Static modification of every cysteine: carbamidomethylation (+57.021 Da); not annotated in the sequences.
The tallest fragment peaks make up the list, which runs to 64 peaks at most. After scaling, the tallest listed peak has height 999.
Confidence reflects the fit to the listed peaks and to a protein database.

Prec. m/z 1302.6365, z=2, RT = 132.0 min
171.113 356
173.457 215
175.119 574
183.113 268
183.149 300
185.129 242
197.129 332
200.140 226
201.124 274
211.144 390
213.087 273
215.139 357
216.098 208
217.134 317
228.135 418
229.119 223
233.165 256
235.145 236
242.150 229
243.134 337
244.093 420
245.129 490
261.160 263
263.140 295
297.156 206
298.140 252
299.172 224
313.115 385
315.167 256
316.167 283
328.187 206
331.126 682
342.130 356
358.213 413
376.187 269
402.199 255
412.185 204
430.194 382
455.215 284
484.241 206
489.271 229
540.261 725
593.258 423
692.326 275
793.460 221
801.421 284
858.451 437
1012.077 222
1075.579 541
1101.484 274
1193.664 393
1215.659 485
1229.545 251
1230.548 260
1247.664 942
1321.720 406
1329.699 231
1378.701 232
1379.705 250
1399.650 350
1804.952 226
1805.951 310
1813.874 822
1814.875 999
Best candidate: DSAGVYVVPAFVGLGAPYWDMYAR (prob. 0.90)
Modified residues: none
Precursor mass error: +2.5 ppm
Share of listed intensity explained: 38%
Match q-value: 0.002
Observed mass: 2603.258 Da
Order not fixed by the main ion series: D1-G4, P9-V12, G13-L14, G15-A16, P17-D20, M21-A23
Assignments:
* 175.119 = y1
* 540.261 = y4
* 1101.484 = y8
* 1229.545 = y10
* 1399.650 = y12
* 1813.874 = y16
* 331.126 = b4
* 430.194 = b5
* 593.258 = b6
* 692.326 = b7
* 313.115 = b4-H2O
* 412.185 = b5-H2O
* 402.199 = a5
* 216.098 = internal SAG
* 228.135 = internal AGV
* 242.150 = internal LGA
* 299.172 = internal GLGA
* 315.167 = internal SAGV
* 316.167 = internal PAF
* 1230.548 = y10 13C
* 1814.875 = y16 13C

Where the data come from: The sample was prepared from Fusobacterium nucleatum subsp. nucleatum ATCC 23726. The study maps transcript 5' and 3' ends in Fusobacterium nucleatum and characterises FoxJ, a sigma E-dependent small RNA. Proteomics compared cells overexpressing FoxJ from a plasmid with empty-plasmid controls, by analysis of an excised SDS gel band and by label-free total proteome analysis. Experimental condition: strain: ATCC 23726; material: cells; genome: NZ_CP028109.1. Proteins were subjected to digestion with trypsin. Fragmentation was carried out by HCD, with Orbitrap Fusion as the instrument.